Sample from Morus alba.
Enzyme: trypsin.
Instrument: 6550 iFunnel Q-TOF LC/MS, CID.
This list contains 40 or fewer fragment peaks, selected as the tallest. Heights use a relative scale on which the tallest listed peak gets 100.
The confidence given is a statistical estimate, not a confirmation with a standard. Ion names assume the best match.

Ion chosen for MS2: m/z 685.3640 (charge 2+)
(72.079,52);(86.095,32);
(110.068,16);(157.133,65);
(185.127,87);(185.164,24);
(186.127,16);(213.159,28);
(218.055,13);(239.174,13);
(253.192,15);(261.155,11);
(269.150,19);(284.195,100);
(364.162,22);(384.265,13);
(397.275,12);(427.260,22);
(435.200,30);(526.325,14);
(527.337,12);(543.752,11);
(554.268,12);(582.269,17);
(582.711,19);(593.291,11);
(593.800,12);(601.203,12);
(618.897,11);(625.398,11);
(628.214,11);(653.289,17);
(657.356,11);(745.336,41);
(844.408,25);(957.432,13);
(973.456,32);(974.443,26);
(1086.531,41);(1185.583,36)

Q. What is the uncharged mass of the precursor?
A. 1368.713 Da; that is (m/z − 1.00728) times 2.

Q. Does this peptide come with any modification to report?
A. None.

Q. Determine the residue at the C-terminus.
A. It is lysine (K).

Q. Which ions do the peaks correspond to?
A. 72.08 is imm V, 86.10 is imm L/I, 157.13 is a2, 185.13 is b2, 185.16 is int LV-CO, 213.16 is int LV, 261.16 is y2, 284.20 is b3, 364.16 is y3, 397.28 is b4, 435.20 is y4, 526.33 is b5, 582.27 is y5, 593.29 is y10²⁺, 625.40 is b6, 745.34 is y6, 844.41 is y7, 973.46 is y8, 1086.53 is y9, 1185.58 is y10

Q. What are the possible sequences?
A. ALVLEVYFACNK, 0.99

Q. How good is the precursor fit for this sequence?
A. The mass error is +1.7 ppm, as the calculated m/z is 685.3629.